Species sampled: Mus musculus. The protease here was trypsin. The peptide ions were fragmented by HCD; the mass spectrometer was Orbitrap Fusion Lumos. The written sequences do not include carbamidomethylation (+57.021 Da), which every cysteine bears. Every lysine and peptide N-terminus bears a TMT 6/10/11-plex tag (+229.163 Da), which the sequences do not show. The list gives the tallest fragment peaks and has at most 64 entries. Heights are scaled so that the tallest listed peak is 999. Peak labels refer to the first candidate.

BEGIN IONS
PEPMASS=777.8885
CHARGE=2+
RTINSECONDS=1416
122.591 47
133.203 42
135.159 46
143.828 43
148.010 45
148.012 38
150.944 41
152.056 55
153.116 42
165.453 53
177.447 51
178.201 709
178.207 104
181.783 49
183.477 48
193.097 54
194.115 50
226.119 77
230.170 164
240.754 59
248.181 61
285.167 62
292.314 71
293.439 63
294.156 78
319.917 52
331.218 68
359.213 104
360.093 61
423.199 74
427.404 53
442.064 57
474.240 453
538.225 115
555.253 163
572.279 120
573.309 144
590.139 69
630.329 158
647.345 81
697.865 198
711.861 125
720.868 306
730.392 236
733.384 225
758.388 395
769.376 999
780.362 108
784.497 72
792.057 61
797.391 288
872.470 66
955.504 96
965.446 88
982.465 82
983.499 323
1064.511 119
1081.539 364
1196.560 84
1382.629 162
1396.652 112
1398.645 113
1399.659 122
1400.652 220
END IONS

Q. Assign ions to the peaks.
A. 572.279 y5 | 797.391 y7 | 982.465 y9 | 1081.539 y10 | 1196.560 y11 | 359.213 b1 | 474.240 b2 | 573.309 b3 | 630.329 b4 | 758.388 b5 | 983.499 b7 | 647.345 b10++ | 711.861 b11++ | 555.253 y5-NH3 | 780.362 y7-NH3 | 965.446 y9-NH3 | 1064.511 y10-NH3 | 331.218 a1 | 730.392 a5 | 955.504 a7 | 769.376 precursor-NH3++ | 226.119 int(QP) | 230.170 whole tag

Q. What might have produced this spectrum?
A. {"EDVGQPQPGREN": "confident"}

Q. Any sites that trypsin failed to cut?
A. Yes: after R10 (1 in all).